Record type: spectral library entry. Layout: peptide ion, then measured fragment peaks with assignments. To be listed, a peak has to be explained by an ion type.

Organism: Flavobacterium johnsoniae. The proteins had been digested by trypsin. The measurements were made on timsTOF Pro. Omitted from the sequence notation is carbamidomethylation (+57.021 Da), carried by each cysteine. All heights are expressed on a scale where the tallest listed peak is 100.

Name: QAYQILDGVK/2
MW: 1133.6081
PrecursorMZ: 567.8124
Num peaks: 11
303.199 20 y3
418.233 19 y4
474.201 10 b4-NH3
531.313 75 y5
604.312 13 b5
644.396 100 y6
772.454 40 y7
814.411 27 b7-H2O
871.433 23 b8-H2O
935.514 25 y8
1006.549 28 y9
Conf.: 0.99

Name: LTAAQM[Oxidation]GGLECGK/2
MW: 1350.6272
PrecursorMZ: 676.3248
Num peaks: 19
268.164 4 b3-H2O
329.217 10 a4
357.212 5 b4
364.165 6 y3
493.205 3 y4
498.219 7 y9++
533.733 5 y10++
560.747 4 y11-NH3++
569.251 13 y11++
615.288 4 b6-NH3
619.782 10 y12++
632.318 3 b6
663.320 8 y6
729.324 6 b8-NH3
746.353 3 b8
867.368 13 y8
977.425 3 y9-H2O
995.424 4 y9
1351.633 100 p
Conf.: 0.99

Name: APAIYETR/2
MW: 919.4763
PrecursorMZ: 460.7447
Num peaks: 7
240.131 14 b3
425.227 23 y7++
507.244 10 internal IYET
568.273 61 y4
681.359 43 y5
752.393 100 y6
849.437 16 y7
Conf.: 0.99